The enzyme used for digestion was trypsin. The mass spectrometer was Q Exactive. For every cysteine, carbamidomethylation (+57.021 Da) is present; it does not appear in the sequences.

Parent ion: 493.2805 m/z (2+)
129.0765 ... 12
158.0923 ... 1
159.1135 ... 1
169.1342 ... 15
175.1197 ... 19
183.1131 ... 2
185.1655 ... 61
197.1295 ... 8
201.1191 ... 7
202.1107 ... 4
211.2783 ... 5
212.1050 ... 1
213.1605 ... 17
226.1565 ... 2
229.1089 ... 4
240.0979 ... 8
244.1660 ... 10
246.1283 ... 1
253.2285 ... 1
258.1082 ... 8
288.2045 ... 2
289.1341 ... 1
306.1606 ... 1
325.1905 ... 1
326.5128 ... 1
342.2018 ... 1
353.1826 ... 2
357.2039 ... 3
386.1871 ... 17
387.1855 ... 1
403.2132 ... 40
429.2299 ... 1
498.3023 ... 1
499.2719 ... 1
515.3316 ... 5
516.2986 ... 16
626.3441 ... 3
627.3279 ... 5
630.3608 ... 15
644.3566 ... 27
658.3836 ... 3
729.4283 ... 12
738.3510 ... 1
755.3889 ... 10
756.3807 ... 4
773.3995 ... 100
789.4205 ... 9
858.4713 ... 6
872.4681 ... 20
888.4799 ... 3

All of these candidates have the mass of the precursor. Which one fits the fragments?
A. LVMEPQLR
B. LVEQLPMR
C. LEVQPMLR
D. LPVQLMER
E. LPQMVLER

LVEQLPMR, candidate B. Counting the matched b and y ions gives 5 for A, 9 for B, 6 for C, 2 for D and 2 for E.

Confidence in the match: 0.99
Peak labels: 773.3995: y6 | 185.1655: a2 | 403.2132: y3 | 644.3566: y5 | 872.4681: y7 | 175.1197: y1 | 386.1871: y3-NH3 | 213.1605: b2 | 516.2986: y4 | 755.3889: y6-H2O | 240.0979: int. EQ-H2O | 258.1082: int. EQ | 627.3279: y5-NH3 | 289.1341: y2-NH3 | 499.2719: y4-NH3 | 306.1606: y2 | 342.2018: b3 | 158.0923: y1-NH3